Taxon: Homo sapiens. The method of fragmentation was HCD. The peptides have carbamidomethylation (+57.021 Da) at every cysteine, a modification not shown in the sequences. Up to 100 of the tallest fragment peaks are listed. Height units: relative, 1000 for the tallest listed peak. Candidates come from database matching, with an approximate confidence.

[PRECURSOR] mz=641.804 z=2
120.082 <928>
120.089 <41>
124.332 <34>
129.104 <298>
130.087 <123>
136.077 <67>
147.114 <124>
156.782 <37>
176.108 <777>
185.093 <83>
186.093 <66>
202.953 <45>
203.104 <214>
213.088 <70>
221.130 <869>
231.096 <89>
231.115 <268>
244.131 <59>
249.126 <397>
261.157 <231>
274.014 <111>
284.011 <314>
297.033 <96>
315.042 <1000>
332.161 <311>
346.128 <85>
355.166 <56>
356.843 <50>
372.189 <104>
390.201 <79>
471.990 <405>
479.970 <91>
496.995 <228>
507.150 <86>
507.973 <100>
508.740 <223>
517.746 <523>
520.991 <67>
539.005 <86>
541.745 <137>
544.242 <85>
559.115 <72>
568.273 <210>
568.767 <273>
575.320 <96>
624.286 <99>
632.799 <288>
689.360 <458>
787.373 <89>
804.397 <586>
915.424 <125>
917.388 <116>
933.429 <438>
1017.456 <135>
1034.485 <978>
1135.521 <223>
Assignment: FTTEDNGKENK
P(correct): 0.99
Next best: nothing close
Chemical formula: C53H83N15O22 | Calculated mass: 1281.5837 Da | From protein: Translin-associated protein X (TSNAX, Q99598) | Measured neutral mass: 1281.593 Da
Interpreted peaks: {"Imm-F": 120.082, "y1-H2O": 129.104, "y1-NH3": 130.087, "y1": 147.114, "internal TT-H2O": 185.093, "internal TT": 203.104, "a2": 221.130, "b2-H2O": 231.115, "y2-NH3": 244.131, "b2": 249.126, "y2": 261.157, "b3-H2O": 332.161, "internal TED": 346.128, "y3-H2O": 372.189, "y3": 390.201, "y9-H2O++": 508.740, "y9++": 517.746, "y10++": 568.273, "y5": 575.320, "parent-H2O++": 632.799, "y6": 689.360, "y7-NH3": 787.373, "y7": 804.397, "y8-H2O": 915.424, "y8": 933.429, "y9-NH3": 1017.456, "y9": 1034.485, "y10": 1135.521}